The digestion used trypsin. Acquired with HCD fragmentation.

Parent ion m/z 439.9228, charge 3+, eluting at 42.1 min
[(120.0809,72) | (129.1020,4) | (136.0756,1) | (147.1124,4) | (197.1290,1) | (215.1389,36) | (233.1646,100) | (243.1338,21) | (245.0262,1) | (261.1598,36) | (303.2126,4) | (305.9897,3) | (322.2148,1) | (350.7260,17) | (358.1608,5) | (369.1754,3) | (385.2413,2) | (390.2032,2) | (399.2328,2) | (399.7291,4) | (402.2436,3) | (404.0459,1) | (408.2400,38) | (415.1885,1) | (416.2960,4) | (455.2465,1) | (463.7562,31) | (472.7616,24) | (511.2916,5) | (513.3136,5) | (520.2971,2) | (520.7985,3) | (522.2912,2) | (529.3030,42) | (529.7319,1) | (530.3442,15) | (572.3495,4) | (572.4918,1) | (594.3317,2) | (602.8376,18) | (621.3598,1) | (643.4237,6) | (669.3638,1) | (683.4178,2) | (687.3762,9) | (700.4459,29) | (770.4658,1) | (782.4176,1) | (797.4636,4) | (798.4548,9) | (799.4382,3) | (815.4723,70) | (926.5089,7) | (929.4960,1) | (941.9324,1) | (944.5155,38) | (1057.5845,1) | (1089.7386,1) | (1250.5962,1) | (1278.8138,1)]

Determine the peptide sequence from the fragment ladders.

With m/z 439.9228 and charge 3+, the precursor has a neutral mass of 1316.747 Da.

y ladder as read from the C-terminus, with water plus a proton (19.018) as the base:
y1 147.1124: +128.0946 = K
y2 303.2126: +156.1002 = R
y3 416.2960: +113.0834 = L/I
y4 530.3442: +114.0482 = N
y5 643.4237: +113.0795 = L/I
y6 700.4459: +57.0222 = G
y7 815.4723: +115.0264 = tentatively D
y8 944.5155: +129.0432 = E
Last y ion to whole peptide (MH+): 373.24 = an open gap

From these steps alone: [gap 373.24]E[gap 115.0264]GLNLRK. I and L are not distinguished.

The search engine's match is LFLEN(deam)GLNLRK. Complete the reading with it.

373.24 Da is LFL, whose residues add up to 373.237.
115.0264 Da is N(deam), whose residues add up to 115.027.
Calculated mass 1316.745 Da; observed 1316.747 Da.

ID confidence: 99%
Explained peaks: 233.1646 a2, 120.0809 immonium F, 815.4723 y7, 529.3030 y9^2, 944.5155 y8, 408.2400 y7^2, 215.1389 internal-LE-28, 261.1598 b2, 463.7562 y8-18^2, 700.4459 y6, 472.7616 y8^2, 243.1338 internal-LE, 602.8376 y10^2, 350.7260 y6^2, 530.3442 y4, 926.5089 y8-18, 643.4237 y5, 358.1608 internal-LEN(deam), 513.3136 y4-17, 129.1020 y1-18, 399.7291 y7-17^2, 303.2126 y2, 416.2960 y3, 147.1124 y1, 683.4178 y6-17, 390.2032 internal-FLE, 520.2971 y9-18^2, 322.2148 y5^2